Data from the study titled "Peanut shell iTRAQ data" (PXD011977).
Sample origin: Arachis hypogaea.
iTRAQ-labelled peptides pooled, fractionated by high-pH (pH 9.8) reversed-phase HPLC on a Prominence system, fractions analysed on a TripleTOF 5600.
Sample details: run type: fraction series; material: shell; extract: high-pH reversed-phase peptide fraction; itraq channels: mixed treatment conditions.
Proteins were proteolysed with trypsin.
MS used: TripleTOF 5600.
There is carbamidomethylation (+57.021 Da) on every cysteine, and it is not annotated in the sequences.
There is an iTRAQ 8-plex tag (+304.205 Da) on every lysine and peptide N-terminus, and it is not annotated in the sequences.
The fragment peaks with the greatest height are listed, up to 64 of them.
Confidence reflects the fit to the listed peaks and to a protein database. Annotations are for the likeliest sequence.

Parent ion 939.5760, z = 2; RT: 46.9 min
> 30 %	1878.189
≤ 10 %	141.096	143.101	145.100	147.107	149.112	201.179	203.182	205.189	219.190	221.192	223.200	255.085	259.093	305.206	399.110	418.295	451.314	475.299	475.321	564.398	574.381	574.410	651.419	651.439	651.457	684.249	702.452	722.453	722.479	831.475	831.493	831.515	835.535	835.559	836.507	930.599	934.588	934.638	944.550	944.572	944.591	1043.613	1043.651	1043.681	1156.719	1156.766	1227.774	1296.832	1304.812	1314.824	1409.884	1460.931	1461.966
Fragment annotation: 1878.189 prec; 418.295 b_1; 451.314 y_1; 1043.651 b_7; 1156.719 b_8; 574.381 b_3; 722.479 y_4; 835.559 y_5; 475.321 b_2; 1227.774 b_9; 831.493 b_5; 702.452 b_4; 564.398 y_2; 1460.931 y_11; 651.439 y_3; 934.638 y_6; 930.599 prec-H2O++; 1304.812 y_9; 722.453 y_11-NH3++; 1409.884 b_11-H2O; 1314.824 b_10; 944.572 b_6
Best match: LGVQELVLASLK
Reliability: almost certain, 99%
Formula: C72[13C]14H152N20[15N]2O23 | Mass error: -23.2 ppm | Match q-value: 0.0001 | Order taken from the database: none